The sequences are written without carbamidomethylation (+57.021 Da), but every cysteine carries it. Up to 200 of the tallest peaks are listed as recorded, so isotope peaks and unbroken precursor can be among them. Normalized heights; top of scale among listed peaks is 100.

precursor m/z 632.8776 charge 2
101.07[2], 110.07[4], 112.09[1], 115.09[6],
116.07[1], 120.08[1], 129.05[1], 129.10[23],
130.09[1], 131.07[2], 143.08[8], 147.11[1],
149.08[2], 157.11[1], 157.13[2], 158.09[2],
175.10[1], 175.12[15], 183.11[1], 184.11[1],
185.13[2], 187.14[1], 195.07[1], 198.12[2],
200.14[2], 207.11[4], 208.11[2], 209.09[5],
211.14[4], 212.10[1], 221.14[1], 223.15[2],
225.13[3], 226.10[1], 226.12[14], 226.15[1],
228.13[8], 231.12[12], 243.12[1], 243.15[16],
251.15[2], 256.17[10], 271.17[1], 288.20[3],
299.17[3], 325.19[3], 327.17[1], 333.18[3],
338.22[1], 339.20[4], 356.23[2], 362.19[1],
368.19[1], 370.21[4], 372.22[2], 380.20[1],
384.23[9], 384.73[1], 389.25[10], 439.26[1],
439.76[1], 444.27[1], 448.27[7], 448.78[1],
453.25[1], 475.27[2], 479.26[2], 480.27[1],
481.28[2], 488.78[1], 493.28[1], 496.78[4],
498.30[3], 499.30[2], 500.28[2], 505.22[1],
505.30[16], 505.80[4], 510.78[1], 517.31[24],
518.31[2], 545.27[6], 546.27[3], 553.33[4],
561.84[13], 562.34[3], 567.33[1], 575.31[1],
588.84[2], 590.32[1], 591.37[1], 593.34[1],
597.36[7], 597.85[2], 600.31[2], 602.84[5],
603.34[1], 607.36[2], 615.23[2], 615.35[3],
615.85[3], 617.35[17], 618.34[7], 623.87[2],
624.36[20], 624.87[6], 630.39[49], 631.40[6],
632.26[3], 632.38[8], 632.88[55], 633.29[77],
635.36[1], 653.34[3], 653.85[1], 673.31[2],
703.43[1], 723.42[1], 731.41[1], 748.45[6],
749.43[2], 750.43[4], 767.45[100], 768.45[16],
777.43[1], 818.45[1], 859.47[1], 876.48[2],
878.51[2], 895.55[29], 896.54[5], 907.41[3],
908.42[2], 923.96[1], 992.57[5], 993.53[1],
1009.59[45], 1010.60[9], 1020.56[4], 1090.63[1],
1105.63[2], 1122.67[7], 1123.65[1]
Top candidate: AAINKHIQTLR 99%
PTMs: none; Chemical formula: C55H97N19O15; Error: -0.4 ppm; Intensity explained: 69%; Neutral mass: 1263.741 Da; Order taken from the database: none
Matched peaks: [(175.12, "y1"), (288.20, "y2"), (389.25, "y3"), (517.31, "y4"), (630.39, "y5"), (767.45, "y6"), (384.23, "y6²⁺"), (895.55, "y7"), (448.27, "y7²⁺"), (1009.59, "y8"), (505.30, "y8²⁺"), (1122.67, "y9"), (561.84, "y9²⁺"), (597.36, "y10²⁺"), (143.08, "b2"), (256.17, "b3"), (370.21, "b4"), (498.30, "b5"), (635.36, "b6"), (748.45, "b7"), (1090.63, "b10"), (157.11, "y1-H2O"), (158.09, "y1-NH3"), (271.17, "y2-NH3"), (372.22, "y3-NH3"), (499.30, "y4-H2O"), (500.28, "y4-NH3"), (750.43, "y6-NH3"), (992.57, "y8-NH3"), (496.78, "y8-NH3²⁺"), (553.33, "y9-NH3²⁺"), (481.28, "b5-NH3"), (617.35, "b6-H2O"), (618.34, "b6-NH3"), (731.41, "b7-NH3"), (859.47, "b8-NH3"), (480.27, "b9-H2O²⁺"), (115.09, "a2"), (607.36, "a6"), (623.87, "prec-H2O²⁺"), (624.36, "prec-NH3²⁺"), (632.88, "prec²⁺"), (157.13, "internal AI-CO"), (185.13, "internal AI"), (200.14, "internal IN-CO"), (223.15, "internal HI-CO"), (228.13, "internal IN"), (243.15, "internal NK"), (251.15, "internal HI"), (299.17, "internal AIN"), (356.23, "internal INK"), (380.20, "internal NKH"), (101.07, "imm. Q"), (110.07, "imm. H"), (112.09, "imm. R-NH3"), (448.78, "y7²⁺ iso1"), (505.80, "y8²⁺ iso1"), (518.31, "y4 iso1"), (562.34, "y9²⁺ iso1"), (624.87, "prec-NH3²⁺ iso1"), (631.40, "y5 iso1"), (768.45, "y6 iso1"), (896.54, "y7 iso1"), (1010.60, "y8 iso1")]

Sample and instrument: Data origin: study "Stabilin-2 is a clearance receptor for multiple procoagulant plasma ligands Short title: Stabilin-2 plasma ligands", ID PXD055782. The sample comes from Homo sapiens. Conditions of this sample: material: cultured cells incubated with human plasma; treatment: human plasma and biotin (TurboID proximity labeling); extract: streptavidin pull-down of biotinylated proteins. Protease for the digest: trypsin. Acquired on Q Exactive with HCD.